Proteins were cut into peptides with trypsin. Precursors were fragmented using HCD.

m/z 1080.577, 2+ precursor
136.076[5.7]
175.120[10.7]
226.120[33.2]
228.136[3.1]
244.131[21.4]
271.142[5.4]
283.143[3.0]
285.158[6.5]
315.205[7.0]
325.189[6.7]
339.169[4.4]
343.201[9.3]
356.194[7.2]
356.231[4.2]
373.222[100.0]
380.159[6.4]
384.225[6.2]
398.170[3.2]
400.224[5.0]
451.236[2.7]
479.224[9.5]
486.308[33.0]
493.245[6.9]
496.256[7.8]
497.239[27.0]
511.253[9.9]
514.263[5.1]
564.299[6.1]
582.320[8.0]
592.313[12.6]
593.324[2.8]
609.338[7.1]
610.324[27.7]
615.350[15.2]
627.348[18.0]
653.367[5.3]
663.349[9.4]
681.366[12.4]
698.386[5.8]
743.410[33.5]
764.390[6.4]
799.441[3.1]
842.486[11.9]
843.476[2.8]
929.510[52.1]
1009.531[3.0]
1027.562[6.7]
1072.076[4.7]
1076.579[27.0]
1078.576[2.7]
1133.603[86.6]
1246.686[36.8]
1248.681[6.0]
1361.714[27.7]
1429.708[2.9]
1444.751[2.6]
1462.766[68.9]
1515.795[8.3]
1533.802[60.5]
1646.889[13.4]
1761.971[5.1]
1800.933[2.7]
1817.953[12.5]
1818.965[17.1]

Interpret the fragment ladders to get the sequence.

The precursor has m/z 1080.577 and charge 2+, which gives a neutral mass of 2159.139 Da.

y series, C-terminal residue first, counted from water plus a proton (19.018):
y1 175.120: +156.102 = R
y3 373.222: +198.102 = possibly P + T
y4 486.308: +113.086 = L/I
y5 615.350: +129.042 = E
y6 743.410: +128.060 = Q
y7 842.486: +99.076 = V
y8 929.510: +87.024 = S
y9 1076.579: +147.069 = F
y10 1133.603: +57.024 = G
y11 1246.686: +113.083 = L/I
y12 1361.714: +115.028 = D
y13 1462.766: +101.052 = T
y14 1533.802: +71.036 = A
y15 1646.889: +113.087 = L/I
y17 1817.953: +171.064 = possibly G + N
Gap between the last y ion and the whole peptide (MH+): 342.19 = possibly R + W

b-ion series, N-terminus onward, starting at 1.007 (a proton):
b 244.131: +243.124 = possibly D + K, or R + S
b 343.201: +99.070 = V
b 400.224: +57.023 = G
b 514.263: +114.039 = N
b 627.348: +113.085 = L/I
b 698.386: +71.038 = A
b 799.441: +101.055 = T
b 1027.562: +228.121 = possibly D + L/I, or E + V

The steps fix {243.124}VGNLATDLGFSVQEL{198.102}R, where a mass stands for residues that they leave open. Leu and Ile weigh the same, so both are written L.

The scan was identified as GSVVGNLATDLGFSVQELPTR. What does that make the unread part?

GSV accounts for the 243.124 gap (calc. 243.122).
PT accounts for the 198.102 gap (calc. 198.100).
Peptide mass: 2159.122 Da (calculated).

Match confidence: 0.99
Assigned peaks: 175.120 y1, 226.120 b3-18, 228.136 int(NL), 244.131 b3, 271.142 int(VGN), 285.158 int(GNL), 315.205 a4, 325.189 b4-18, 343.201 b4, 356.194 y3-17, 373.222 y3, 384.225 int(VGNL), 400.224 b5, 486.308 y4, 496.256 b6-18, 497.239 b6-17, 514.263 b6, 609.338 b7-18, 610.324 b7-17, 615.350 y5, 627.348 b7, 681.366 y12^2+, 698.386 b8, 743.410 y6, 799.441 b9, 842.486 y7, 929.510 y8, 1009.531 b11-18, 1027.562 b11, 1076.579 y9, 1133.603 y10, 1246.686 y11, 1361.714 y12, 1444.751 y13-18, 1462.766 y13, 1515.795 y14-18, 1533.802 y14, 1646.889 y15, 1800.933 y17-17, 1817.953 y17, 1818.965 y17 13C